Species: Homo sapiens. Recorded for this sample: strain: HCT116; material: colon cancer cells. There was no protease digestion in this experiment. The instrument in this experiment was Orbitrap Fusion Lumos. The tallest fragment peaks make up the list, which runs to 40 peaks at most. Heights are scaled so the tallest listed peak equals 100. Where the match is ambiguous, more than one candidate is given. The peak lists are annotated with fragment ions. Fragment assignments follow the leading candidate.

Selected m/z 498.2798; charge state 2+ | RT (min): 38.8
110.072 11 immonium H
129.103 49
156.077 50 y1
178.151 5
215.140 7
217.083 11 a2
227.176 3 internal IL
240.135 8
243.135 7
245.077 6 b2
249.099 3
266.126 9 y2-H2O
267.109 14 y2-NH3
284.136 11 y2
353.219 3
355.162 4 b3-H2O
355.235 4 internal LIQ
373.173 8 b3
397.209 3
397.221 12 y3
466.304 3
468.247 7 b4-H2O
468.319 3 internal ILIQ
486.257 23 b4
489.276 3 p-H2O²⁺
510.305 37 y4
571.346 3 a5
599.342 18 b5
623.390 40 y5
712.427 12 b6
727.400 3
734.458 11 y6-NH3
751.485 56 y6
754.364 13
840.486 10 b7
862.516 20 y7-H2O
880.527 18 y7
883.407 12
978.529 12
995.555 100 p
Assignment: DEKILIQH
Confidence: 0.99
Modified residues: none
Monoisotopic mass: 994.5447 Da
Precursor error: +0.3 ppm
Share of listed intensity explained: 80%
Bond coverage: 7 of 7
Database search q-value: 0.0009
Source protein: BUB3-interacting and GLEBS motif-containing protein ZNF207 (ZNF207, O43670)
Residues whose order the peaks leave open: none